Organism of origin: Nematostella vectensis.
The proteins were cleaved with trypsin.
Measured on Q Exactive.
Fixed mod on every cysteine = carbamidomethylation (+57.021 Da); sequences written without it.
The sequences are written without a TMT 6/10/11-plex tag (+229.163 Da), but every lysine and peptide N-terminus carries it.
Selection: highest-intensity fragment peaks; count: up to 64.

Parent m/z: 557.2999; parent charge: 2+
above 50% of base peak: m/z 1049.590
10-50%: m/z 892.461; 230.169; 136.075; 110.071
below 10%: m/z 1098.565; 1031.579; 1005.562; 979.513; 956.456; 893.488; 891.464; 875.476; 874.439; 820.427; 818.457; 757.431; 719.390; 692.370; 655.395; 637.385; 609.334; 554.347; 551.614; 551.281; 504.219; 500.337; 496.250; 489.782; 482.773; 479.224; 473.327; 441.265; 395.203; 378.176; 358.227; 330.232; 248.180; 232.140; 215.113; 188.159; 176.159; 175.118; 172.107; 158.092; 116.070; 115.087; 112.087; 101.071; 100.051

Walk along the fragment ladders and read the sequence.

The precursor, m/z 557.2999 with charge state 2+, has neutral mass 1112.585 Da.

We read the y series from the C-terminus, starting from water plus a proton (19.018):
y1 175.118: +156.100 = R
y2 232.140: +57.022 = G
y3 395.203: +163.063 = Y
y4 496.250: +101.047 = T
y5 609.334: +113.084 = L/I
End of the y ladder to MH+: 504.26 = perhaps M(+15.99) + Q, after taking off the terminal +229.16 (order unknown)

Here is the b series, read from the N-terminus and starting from a proton (1.007):
b1 358.227: +357.220 = Q with the terminal +229.16
b(n) 719.390: +361.163 = residues not identified by this step
Gap from the last b ion to MH+ - H2O: 376.19 = residues not identified by this step

Across the two ladders, b 358.227 to the complement of y 609.334: 147.04 = M(+15.99)

So the match is QM(ox)LTYGR, and its mass works out to 1112.585 Da. The ladders do not distinguish L from I.

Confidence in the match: very strong
Annotated peaks:
101.071	immonium Q
112.087	immonium R-NH3
136.075	immonium Y
158.092	y1-NH3
175.118	y1
215.113	y2-NH3
230.169	cleaved tag
232.140	y2
330.232	a1
358.227	b1
378.176	y3-NH3
395.203	y3
441.265	b2-CH4SO
479.224	y4-NH3
496.250	y4
554.347	b3-CH4SO
609.334	y5
655.395	b4-CH4SO
692.370	y6-CH4SO
719.390	b4
818.457	b5-CH4SO
875.476	b6-CH4SO